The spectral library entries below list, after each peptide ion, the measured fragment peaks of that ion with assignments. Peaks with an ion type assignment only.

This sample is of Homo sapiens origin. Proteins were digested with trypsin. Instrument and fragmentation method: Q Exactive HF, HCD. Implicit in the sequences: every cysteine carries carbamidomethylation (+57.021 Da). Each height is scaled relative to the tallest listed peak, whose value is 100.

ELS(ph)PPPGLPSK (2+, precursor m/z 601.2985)
129.1030 | 35 [y1-H2O]; 147.1136 | 15 [y1]; 215.1398 | 17 [a2]; 225.1242 | 17 [b2-H2O]; 234.1459 | 16 [y2]; 313.1884 | 10 [y3-H2O]; 331.1986 | 57 [y3]; 396.7359 | 28 [y8^2];
431.2468 | 85 [y9-H3PO4^2]; 462.2729 | 8 [int PPPGL]; 598.3578 | 63 [y6]; 695.4111 | 100 [y7]; 792.4643 | 57 [y8]; 861.4846 | 8 [y9-H3PO4]
Conf.: confident, 99%

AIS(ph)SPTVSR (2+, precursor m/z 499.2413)
157.1342 | 100 [a2]; 175.1194 | 10 [y1]; 185.1291 | 33 [b2]; 254.1508 | 13 [b3-H3PO4]; 262.1519 | 11 [y2]; 280.1643 | 11 [y5^2]; 341.1828 | 19 [b4-H3PO4]; 352.1279 | 6 [b3];
358.1915 | 19 [y7-H3PO4^2]; 361.2205 | 6 [y3]; 414.7335 | 22 [y8-H3PO4^2]; 450.2524 | 41 [precursor-H3PO4^2]; 462.2687 | 6 [y4]; 559.3217 | 96 [y5]; 646.3537 | 28 [y6]; 715.3758 | 99 [y7-H3PO4];
813.3531 | 30 [y7]
Conf.: confident, 99%

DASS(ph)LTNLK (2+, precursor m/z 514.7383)
129.1030 | 34 [y1-H2O]; 130.0869 | 8 [y1-NH3]; 147.1134 | 18 [y1]; 159.0771 | 100 [a2]; 187.0722 | 54 [b2]; 260.1980 | 11 [y2]; 274.1042 | 5 [b3]; 329.2012 | 15 [y6-H3PO4^2];
372.7175 | 54 [y7-H3PO4^2]; 374.2404 | 12 [y3]; 475.2892 | 30 [y4]; 588.3726 | 17 [y5]; 657.3947 | 24 [y6-H3PO4]; 744.4279 | 65 [y7-H3PO4]; 755.3716 | 11 [y6]; 842.4026 | 9 [y7]
Conf.: confident, 99%

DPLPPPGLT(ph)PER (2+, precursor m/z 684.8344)
175.1196 | 28 [y1]; 185.0928 | 29 [a2]; 213.0878 | 100 [b2]; 308.1623 | 32 [b3-H2O]; 326.1717 | 46 [b3]; 401.2157 | 43 [y3]; 473.2629 | 40 [y9-H3PO4^2]; 522.2516 | 85 [y9^2];
849.3885 | 30 [y7]; 945.5178 | 28 [y9-H3PO4]; 946.4355 | 24 [y8]
Conf.: confident, 99%